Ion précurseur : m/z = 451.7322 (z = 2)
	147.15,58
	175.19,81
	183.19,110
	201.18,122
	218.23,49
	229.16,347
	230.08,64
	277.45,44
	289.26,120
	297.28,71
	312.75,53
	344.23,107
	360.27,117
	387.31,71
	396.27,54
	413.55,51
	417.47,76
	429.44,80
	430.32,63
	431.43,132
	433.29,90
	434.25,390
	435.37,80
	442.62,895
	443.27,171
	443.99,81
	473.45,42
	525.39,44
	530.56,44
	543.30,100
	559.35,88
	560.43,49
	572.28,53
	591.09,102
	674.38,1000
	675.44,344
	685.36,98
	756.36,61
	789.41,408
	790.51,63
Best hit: IDDQAAAAK
Confidence: firm
Other contenders: none in contention
Molecular formula: C37H63N11O15; Calculated mass: 901.4505 Da; Precursor error: -0.7 ppm; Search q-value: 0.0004; Observed mass: 901.450 Da; Stretches of unproven order: none
Matched peaks: y1 = 147.15; y2 = 218.23; y3 = 289.26; y4 = 360.27; y5 = 431.43; y6 = 559.35; y7 = 674.38; y8 = 789.41; b2 = 229.16; b3 = 344.23; b5 = 543.30; b7 = 685.36; b8 = 756.36; b5-H2O = 525.39; a2 or y2-NH3 = 201.18; p-H2O(2+) = 442.62; y7 iso1 = 675.44; y8 iso1 = 790.51

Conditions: The study covers Bathymodiolus thermophilus and Bathymodiolus azoricus. Experimental condition: material: gill tissue. The proteins had been digested by trypsin. MS2 resolution: low (0.5 m/z tolerance).